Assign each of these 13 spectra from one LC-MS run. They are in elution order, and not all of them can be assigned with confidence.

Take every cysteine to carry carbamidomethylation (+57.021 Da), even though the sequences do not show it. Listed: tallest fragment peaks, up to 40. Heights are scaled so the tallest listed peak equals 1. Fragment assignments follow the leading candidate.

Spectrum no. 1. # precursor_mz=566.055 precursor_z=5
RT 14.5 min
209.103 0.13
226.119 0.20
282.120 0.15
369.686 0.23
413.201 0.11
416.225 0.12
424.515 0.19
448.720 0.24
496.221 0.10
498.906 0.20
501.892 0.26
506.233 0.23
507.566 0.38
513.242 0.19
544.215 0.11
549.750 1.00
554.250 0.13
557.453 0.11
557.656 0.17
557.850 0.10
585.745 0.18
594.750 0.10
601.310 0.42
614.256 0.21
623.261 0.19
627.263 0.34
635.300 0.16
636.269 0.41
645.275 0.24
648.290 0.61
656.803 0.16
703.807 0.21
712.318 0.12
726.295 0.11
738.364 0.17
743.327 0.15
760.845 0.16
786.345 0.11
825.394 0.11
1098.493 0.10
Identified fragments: 416.225 y4; 601.310 y6 +GQ; 738.364 y7 +H; 369.686 y7²⁺; 825.394 y8 +S; 413.201 y8²⁺; 448.720 y9²⁺ +A; 506.233 y10²⁺ +D; 1098.493 y11 +S; 549.750 y11²⁺; 513.242 y15³⁺; 282.120 b3 +SGH; 726.295 b7; 594.750 b11²⁺; 645.275 b12²⁺ +T; 712.318 y14-NH3²⁺; 760.845 y15-NH3²⁺; 585.745 b11-H2O²⁺; 636.269 b12-H2O²⁺
Best match: SGHSGYHHSHTTPQ[+0.9840]GRSDASHGQSGPR (prob. 45%); alternatively SGHSGYHHSHTTPQGRSDASHGQSGPR picked at isotope +1 (prob. 45%)
From protein: Filaggrin (FLG, P20930)

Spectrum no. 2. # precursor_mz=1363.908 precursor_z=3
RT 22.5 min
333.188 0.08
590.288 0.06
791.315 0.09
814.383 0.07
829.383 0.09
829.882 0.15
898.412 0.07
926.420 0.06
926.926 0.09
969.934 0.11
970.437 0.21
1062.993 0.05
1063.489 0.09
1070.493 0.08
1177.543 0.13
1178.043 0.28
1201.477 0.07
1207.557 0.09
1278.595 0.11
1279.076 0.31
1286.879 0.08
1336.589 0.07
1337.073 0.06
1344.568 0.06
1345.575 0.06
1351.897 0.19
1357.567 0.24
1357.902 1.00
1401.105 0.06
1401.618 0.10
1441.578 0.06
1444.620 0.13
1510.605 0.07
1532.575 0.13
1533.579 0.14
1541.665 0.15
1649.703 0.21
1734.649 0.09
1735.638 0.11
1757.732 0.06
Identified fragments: 333.188 y3 +SAR; 590.288 y5 +QE; 814.383 y7 +SH; 1070.493 y9 +QQ; 1207.557 y10 +H; 1401.618 y12 +GH; 829.383 y15²⁺ +GQA; 926.420 y17²⁺ +GH; 969.934 y18²⁺ +S; 1062.993 y20²⁺ +SV; 1178.043 y22²⁺ +TQ[+0.9840]; 1279.076 y24²⁺ +SD; 1336.589 y25²⁺ +D; 1401.105 y26²⁺ +E; 1444.620 y27²⁺ +S; 1541.665 y29²⁺ +GH; 1649.703 y31²⁺ +SE; 1757.732 y33²⁺ +TD; 1344.568 y39³⁺; 791.315 b9; 1201.477 b13; 1532.575 b16 +SED; 1734.649 b18 +SD; 1441.578 b30²⁺; 1357.567 p-H2O³⁺; 1357.902 p-NH3³⁺; 829.882 y15²⁺ 13C; 926.926 y17²⁺ 13C; 970.437 y18²⁺ 13C; 1063.489 y20²⁺ 13C; 1533.579 b16 13C; 1735.638 b18 13C
Best match: GSSGSQATDSEGHSEDSDTQ[+0.9840]SVSGHGQAGHHQQSHQESAR picked at isotope +1 (prob. 80%); alternatively GSSGSQATDSEGHSEDSDTQSVSGHGQ[+0.9840]AGHHQQSHQESAR picked at isotope +1 (prob. 10%)
From protein: Filaggrin (FLG, P20930)

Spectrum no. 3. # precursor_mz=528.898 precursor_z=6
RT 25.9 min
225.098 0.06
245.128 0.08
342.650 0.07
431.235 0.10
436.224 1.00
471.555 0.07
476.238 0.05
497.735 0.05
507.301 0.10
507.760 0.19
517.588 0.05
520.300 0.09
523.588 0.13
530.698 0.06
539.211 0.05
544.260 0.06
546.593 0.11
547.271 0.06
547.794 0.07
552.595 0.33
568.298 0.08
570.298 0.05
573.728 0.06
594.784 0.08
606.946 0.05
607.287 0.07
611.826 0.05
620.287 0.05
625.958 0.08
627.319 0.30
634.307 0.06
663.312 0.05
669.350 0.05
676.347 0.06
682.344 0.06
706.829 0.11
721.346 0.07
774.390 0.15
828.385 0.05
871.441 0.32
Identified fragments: 431.235 y4; 568.298 y5 +H; 544.260 y10²⁺; 594.784 y11²⁺ +T; 663.312 y12²⁺ +H; 706.829 y13²⁺ +S; 471.555 y13³⁺; 523.588 y15³⁺ +GV; 828.385 y16²⁺ +S; 552.595 y16³⁺; 606.946 y17³⁺ +Y; 625.958 y18³⁺ +G; 539.211 b10²⁺; 530.698 b10-NH3²⁺; 573.728 b11-H2O²⁺
Best match: R[+0.9840]GSGHSEYSDSEGYSGVSHTHSGHTHGQAR (prob. 25%); alternatively RGSGHSEYSDSEGYSGVSHTHSGHTHGQAR picked at isotope +1 (prob. 5%)

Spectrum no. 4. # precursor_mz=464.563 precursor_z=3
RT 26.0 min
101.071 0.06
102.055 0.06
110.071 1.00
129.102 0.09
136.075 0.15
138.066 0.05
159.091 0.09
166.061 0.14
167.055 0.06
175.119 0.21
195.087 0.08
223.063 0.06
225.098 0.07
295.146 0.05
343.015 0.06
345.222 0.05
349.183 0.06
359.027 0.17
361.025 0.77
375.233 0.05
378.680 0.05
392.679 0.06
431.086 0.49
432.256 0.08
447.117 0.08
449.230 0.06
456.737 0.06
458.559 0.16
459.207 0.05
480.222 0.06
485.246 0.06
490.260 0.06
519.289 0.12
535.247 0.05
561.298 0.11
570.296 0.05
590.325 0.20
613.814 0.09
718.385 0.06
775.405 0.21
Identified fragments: 175.119 y1 +R; 345.222 y3 +AV; 432.256 y4 +S; 519.289 y5 +S; 590.325 y6 +A; 718.385 y7 +Q; 775.405 y8 +G; 456.737 y9²⁺ +H; 485.246 y10²⁺ +G; 570.296 y12²⁺ +GI; 613.814 y13²⁺ +S; 166.061 b1 +[+27.9949]-H; 480.222 b5; 561.298 y12-H2O²⁺; 392.679 b8-H2O²⁺; 138.066 a1; 225.098 a2; 458.559 p-H2O³⁺; 195.087 int(GH); 101.071 imm Q; 110.071 imm H
Best match: [+27.9949]-HSGIGHGQASSAVR (prob. 85%)
Theoretical neutral mass: 1390.6702 Da
Explained intensity: 54%
From protein: Filaggrin (FLG, P20930)
Residues the ladder does not order: G3-I4, A12-V13

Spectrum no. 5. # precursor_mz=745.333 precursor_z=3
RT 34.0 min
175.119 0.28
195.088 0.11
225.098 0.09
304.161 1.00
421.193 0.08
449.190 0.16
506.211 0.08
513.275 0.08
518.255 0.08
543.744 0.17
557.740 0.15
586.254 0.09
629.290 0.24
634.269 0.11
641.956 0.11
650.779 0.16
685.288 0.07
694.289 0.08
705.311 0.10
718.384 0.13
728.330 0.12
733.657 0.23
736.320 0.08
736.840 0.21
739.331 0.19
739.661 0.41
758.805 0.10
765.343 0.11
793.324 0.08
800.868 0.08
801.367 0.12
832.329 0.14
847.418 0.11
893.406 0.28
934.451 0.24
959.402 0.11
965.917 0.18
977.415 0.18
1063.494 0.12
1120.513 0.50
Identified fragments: 175.119 y1 +R; 304.161 y2 +E; 518.255 y4 +VD; 847.418 y7 +ESI; 934.451 y8 +S; 1063.494 y9 +E; 1120.513 y10 +G; 629.290 y11²⁺ +H; 736.840 y13²⁺ +SQ; 765.343 y14²⁺ +G; 800.868 y15²⁺ +A; 893.406 y17²⁺ +GQ; 195.088 b2 +GH; 449.190 b4 +TH[+15.9949]; 225.098 b4²⁺; 506.211 b5 +G; 634.269 b6 +Q; 705.311 b7 +A; 977.415 b10 +GSQ; 557.740 b11²⁺ +H; 586.254 b12²⁺ +G; 650.779 b13²⁺ +E; 694.289 b14²⁺ +S; 758.805 b15²⁺ +E; 965.917 b19²⁺; 728.330 y13-NH3²⁺; 832.329 b9-NH3; 959.402 b10-H2O; 685.288 b14-H2O²⁺; 793.324 b16-H2O²⁺; 421.193 a4; 739.331 p-H2O³⁺; 739.661 p-NH3³⁺; 801.367 y15²⁺ 13C
Best match: GHTH[+15.9949]GQAGSQHGESESIVDER (prob. 65%); alternatively GH[+15.9949]THGQAGSQHGESESIVDER (prob. 5%)

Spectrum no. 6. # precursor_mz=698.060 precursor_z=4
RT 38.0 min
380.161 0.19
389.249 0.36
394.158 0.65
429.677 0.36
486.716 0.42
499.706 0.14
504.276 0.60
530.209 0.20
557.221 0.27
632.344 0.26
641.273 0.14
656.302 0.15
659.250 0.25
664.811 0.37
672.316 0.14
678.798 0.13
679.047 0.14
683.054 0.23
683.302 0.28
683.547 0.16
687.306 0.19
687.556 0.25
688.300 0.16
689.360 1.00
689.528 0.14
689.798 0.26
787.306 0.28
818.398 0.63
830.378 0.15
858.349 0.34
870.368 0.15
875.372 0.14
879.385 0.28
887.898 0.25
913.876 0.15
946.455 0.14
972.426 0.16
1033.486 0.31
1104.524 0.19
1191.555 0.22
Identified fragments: 389.249 y3 +TIR; 504.276 y4 +D; 689.360 y6 +GQ; 818.398 y7 +E; 946.455 y8 +Q; 1033.486 y9 +S; 1104.524 y10 +A; 1191.555 y11 +S; 664.811 y12²⁺ +H; 830.378 y15²⁺ +SSR[+0.9840]; 887.898 y16²⁺ +D; 656.302 y12-NH3²⁺; 879.385 y16-NH3²⁺
Best match: QGSHYDQAQDSSR[+0.9840]HSASQEGQDTIR (prob. 90%)
Theoretical neutral mass: 2788.2033 Da
Explained intensity: 43%
From protein: Filaggrin (FLG, P20930)
Residues the ladder does not order: Q1-Q9, S11-R13, G20-Q21, T23-R25

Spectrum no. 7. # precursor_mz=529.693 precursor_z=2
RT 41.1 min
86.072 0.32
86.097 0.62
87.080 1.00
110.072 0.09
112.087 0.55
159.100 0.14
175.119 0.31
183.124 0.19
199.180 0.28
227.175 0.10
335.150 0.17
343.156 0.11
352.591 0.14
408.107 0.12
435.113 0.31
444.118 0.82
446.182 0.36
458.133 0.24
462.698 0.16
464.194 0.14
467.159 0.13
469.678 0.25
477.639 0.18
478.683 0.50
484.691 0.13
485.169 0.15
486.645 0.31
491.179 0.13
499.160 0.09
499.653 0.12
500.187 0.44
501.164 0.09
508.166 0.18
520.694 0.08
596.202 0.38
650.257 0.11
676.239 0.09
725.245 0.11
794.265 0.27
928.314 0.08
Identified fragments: 175.119 y1 +R; 335.150 y2 +C; 464.194 y3 +E; 650.257 y5 +GE; 227.175 b2 +LL; 446.182 y3-H2O; 199.180 a2; 86.097 imm L/I; 112.087 imm R-NH3
Best match: LLEGEECR with an iron(III) ion in place of three protons (+52.911 Da) (unlocalised) (prob. 75%)

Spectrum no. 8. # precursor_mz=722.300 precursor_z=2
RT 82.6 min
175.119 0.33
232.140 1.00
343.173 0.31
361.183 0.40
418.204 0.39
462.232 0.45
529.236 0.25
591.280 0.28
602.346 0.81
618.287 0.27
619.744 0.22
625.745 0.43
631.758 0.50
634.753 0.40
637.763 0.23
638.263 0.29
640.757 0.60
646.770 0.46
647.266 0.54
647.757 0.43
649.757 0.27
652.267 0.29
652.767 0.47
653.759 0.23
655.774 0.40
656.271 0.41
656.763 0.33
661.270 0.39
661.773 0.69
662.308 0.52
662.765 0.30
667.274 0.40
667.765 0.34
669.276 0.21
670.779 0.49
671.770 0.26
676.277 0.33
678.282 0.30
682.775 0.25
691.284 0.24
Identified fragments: 175.119 y1 +R; 232.140 y2 +G; 361.183 y3 +E; 462.232 y4 +T; 591.280 y5 +E; 662.308 y6 +A; 343.173 y3-H2O; 649.757 y12-NH3²⁺
Best match: QSLEASLAETEGR plus an iron(III) ion in place of three protons (+52.911 Da), site not determined (prob. 90%)
From protein: Keratin, type I cytoskeletal 10 (KRT10, P13645)

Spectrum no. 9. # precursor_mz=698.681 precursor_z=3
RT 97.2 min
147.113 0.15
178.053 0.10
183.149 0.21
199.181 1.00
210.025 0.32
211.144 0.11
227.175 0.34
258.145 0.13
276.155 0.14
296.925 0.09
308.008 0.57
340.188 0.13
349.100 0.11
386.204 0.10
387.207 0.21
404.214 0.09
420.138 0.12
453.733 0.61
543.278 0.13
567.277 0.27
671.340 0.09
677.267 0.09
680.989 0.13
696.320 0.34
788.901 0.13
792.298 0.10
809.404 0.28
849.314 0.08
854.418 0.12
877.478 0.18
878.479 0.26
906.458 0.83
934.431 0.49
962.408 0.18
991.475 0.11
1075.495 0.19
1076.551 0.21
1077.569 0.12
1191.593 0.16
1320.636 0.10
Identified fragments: 147.113 y1 +K; 276.155 y2 +E; 404.214 y3 +Q; 567.277 y4 +Y; 696.320 y5 +E; 809.404 y6 +L; 906.458 y7 +P; 453.733 y7²⁺; 1191.593 y10 +N[+0.9840]GL; 1320.636 y11 +E; 788.901 y14²⁺ +GAK; 854.418 y15²⁺ +M; 934.431 y16²⁺ +C; 227.175 b2 +II; 387.207 b3 +C; 1075.495 b10; 258.145 y2-H2O; 386.204 y3-H2O; 199.181 a2; 183.149 int(LP-CO); 211.144 int(LP); 340.188 int(PLE); 349.100 int(CMG); 420.138 int(CMGA)
Best match: IICMGAKEN[+0.9840]GLPLEYQEK (prob. 98%)
Theoretical neutral mass: 2093.0173 Da
Explained intensity: 70%
From protein: Gamma-glutamylcyclotransferase (GGCT, O75223)
Residues the ladder does not order: G5-K7, N9-G10

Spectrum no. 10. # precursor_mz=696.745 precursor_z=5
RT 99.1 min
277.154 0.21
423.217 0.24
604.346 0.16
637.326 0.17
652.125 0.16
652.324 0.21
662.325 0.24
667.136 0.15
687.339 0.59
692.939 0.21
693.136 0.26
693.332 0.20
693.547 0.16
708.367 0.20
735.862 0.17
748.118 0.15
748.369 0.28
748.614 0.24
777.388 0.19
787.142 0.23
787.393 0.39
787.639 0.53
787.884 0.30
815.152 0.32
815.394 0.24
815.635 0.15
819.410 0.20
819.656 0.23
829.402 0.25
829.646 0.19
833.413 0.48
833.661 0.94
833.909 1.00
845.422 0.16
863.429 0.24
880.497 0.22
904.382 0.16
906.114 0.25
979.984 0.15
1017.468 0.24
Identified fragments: 637.326 y6; 708.367 y7 +A; 845.422 y8 +H; 423.217 y8²⁺; 662.325 y13²⁺; 735.862 y14²⁺ +F; 692.939 p-NH3⁵⁺; 693.136 p-NH3⁵⁺ 13C; 693.332 p-NH3⁵⁺ 13C2
Best match: FGQGVHHGLSEGWKETEKFGQGVHHAASQFGK picked at isotope +2 (prob. 60%)

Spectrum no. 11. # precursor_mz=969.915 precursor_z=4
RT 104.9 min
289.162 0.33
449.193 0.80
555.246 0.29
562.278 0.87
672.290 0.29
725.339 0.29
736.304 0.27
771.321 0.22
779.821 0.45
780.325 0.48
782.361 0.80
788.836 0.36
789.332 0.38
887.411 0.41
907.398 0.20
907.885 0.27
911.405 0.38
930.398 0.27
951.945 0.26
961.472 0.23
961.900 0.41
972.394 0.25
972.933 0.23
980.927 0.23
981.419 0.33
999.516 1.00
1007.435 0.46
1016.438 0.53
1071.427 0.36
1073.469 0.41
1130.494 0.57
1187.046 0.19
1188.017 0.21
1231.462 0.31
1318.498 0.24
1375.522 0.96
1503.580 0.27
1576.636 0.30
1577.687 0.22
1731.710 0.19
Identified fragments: 289.162 y2 +NR; 449.193 y3 +C; 562.278 y4 +L; 725.339 y5 +Y; 782.361 y6 +G; 911.405 y7 +E; 1071.427 y8 +C; 1231.462 y9 +C; 1318.498 y10 +S; 1375.522 y11 +G; 1503.580 y12 +Q; 555.246 b4; 1576.636 b14; 788.836 b14²⁺; 930.398 b16²⁺ +PW; 980.927 b17²⁺ +T; 1016.438 b18²⁺ +A; 1130.494 b20²⁺ +ID; 1187.046 b21²⁺ +L; 736.304 b13-H2O²⁺; 779.821 b14-H2O²⁺; 1007.435 b18-H2O²⁺; 780.325 b14-H2O²⁺ 13C; 789.332 b14²⁺ 13C
Best match: TCHRPSCTTEGTTSPWTAIDLQGSCCEGYLCNR picked at isotope +1 (prob. 99%)
Theoretical neutral mass: 3874.6226 Da
Explained intensity: 67%
From protein: Ly6/PLAUR domain-containing protein 5 (LYPD5, Q6UWN5)
Residues the ladder does not order: T1-R4, P5-S14, P15-W16, I19-D20, N32-R33

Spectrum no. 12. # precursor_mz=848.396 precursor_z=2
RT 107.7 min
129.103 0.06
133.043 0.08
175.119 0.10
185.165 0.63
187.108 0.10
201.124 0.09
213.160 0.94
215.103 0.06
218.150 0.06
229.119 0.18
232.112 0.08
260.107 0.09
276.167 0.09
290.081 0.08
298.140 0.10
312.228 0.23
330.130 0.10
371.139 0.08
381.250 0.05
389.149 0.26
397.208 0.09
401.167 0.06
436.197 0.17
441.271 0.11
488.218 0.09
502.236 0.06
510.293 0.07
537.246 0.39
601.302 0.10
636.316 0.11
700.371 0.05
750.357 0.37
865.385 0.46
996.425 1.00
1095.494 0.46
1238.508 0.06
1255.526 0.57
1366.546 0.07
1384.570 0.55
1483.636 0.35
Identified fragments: 175.119 y1 +R; 276.167 y2 +T; 436.197 y3 +C; 537.246 y4 +T; 636.316 y5 +V; 750.357 y6 +N; 865.385 y7 +N[+0.9840]; 996.425 y8 +M; 1095.494 y9 +V; 1255.526 y10 +C; 1384.570 y11 +E; 1483.636 y12 +V; 213.160 b2 +LV; 312.228 b3 +V; 441.271 b4 +E; 601.302 b5 +C; 700.371 b6 +V; 1238.508 y10-NH3; 1366.546 y11-H2O; 185.165 a2; 201.124 int(VT); 229.119 int(VE); 232.112 int(CV-CO); 260.107 int(CV); 290.081 int(EC); 371.139 int(VEC-H2O); 389.149 int(VEC); 488.218 int(VVEC); 133.043 imm C(cam)
Best match: LVVECVMN[+0.9840]NVTCTR (prob. 98%)
Theoretical neutral mass: 1694.7790 Da
Explained intensity: 91%
From protein: Fatty acid-binding protein 5 (FABP5, Q01469)
Residues the ladder does not order: L1-V2

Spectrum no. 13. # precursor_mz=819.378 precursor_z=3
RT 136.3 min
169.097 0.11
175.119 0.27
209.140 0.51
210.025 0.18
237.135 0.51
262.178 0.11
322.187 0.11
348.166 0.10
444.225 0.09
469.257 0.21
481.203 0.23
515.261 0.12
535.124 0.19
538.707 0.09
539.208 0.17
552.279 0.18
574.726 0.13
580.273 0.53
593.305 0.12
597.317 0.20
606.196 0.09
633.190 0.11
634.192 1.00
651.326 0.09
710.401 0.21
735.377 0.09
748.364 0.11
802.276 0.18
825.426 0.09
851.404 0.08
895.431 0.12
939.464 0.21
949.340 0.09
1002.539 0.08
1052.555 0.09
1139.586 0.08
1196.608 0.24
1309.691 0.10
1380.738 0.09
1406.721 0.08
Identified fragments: none made
Best match: no confident match

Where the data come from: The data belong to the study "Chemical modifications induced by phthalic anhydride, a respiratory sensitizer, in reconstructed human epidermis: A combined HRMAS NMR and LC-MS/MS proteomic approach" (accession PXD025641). The sample originates from Homo sapiens. Experimental condition: material: reconstructed human epidermis. Proteins were cut into peptides with trypsin. Note that the instrument was Q Exactive HF.